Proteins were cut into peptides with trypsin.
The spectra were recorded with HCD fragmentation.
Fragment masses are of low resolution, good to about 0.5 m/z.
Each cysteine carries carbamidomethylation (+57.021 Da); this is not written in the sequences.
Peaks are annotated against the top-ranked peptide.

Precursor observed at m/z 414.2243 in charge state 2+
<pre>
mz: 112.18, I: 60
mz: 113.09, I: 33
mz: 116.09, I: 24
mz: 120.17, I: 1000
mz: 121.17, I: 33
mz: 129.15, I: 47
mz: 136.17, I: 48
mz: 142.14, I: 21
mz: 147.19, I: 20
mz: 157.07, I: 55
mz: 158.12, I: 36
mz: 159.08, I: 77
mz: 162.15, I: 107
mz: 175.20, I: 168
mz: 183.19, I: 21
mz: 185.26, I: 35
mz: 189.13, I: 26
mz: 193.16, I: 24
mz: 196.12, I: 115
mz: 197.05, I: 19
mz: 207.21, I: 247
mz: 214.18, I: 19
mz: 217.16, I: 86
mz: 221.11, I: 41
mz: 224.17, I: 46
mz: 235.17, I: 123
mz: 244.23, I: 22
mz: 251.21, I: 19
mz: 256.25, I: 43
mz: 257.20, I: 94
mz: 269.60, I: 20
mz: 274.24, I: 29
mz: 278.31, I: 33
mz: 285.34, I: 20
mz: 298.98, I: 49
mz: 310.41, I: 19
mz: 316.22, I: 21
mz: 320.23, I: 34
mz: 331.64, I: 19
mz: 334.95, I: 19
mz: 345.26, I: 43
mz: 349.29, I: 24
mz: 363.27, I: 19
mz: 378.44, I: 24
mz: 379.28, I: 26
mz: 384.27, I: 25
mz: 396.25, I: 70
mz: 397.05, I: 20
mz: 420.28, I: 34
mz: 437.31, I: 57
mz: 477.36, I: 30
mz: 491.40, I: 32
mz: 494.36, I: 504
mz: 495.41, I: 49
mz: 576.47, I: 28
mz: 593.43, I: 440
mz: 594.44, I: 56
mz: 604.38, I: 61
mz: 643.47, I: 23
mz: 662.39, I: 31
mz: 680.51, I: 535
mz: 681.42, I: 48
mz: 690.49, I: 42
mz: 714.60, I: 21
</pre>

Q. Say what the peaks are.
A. 680.51 -> y6, 494.36 -> y4, 593.43 -> y5, 207.21 -> a2, 175.20 -> y1, 235.17 -> b2, 257.20 -> y2-17, 217.16 -> b2-18, 437.31 -> y3, 594.44 -> y5 M+1, 495.41 -> y4 M+1, 136.17 -> imm Y, 681.42 -> y6 M+1, 256.25 -> y2-18, 420.28 -> y3-17, 662.39 -> y6-18, 477.36 -> y4-17, 274.24 -> y2, 316.22 -> b3-18

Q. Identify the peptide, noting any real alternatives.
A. FSVGYVR (almost certain)